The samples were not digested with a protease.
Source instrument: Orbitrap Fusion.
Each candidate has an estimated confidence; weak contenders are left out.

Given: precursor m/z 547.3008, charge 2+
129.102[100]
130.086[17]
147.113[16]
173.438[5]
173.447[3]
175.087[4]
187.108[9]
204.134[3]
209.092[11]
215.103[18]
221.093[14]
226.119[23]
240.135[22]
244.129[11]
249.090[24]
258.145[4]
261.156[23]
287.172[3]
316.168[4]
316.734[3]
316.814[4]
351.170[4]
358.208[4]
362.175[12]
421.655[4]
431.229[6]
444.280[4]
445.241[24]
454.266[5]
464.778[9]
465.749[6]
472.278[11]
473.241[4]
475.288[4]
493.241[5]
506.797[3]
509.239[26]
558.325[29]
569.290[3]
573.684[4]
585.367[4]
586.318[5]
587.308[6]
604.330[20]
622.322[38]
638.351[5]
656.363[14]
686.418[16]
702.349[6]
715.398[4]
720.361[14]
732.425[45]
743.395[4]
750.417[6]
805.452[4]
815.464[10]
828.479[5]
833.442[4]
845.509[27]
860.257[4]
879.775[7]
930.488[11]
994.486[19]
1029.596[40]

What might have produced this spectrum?
M[+15.9949]TIKETINK
Match probability: 0.99

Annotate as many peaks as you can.
129.102 y1-H2O | 130.086 y1-NH3 | 147.113 y1 | 221.093 a2 | 244.129 y2-NH3 | 249.090 b2 | 261.156 y2 | 362.175 b3 | 464.778 y8-H2O^2 | 472.278 internal-TIKE | 473.241 b4-NH3 | 475.288 y4 | 586.318 y5-H2O | 587.308 y5-NH3 | 604.330 y5 | 656.363 b6-CH4SO | 702.349 b6-H2O | 715.398 y6-NH3 | 720.361 b6 | 732.425 y6 | 805.452 a7 | 828.479 y7-NH3 | 833.442 b7 | 845.509 y7

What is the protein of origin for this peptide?
Golgin subfamily A member 4 (GOLGA4, Q13439), residues 2014 to 2022.

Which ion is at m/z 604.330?
The ion observed at m/z 604.330 is y5. It represents the last 5 residues (ETINK), charge 1+.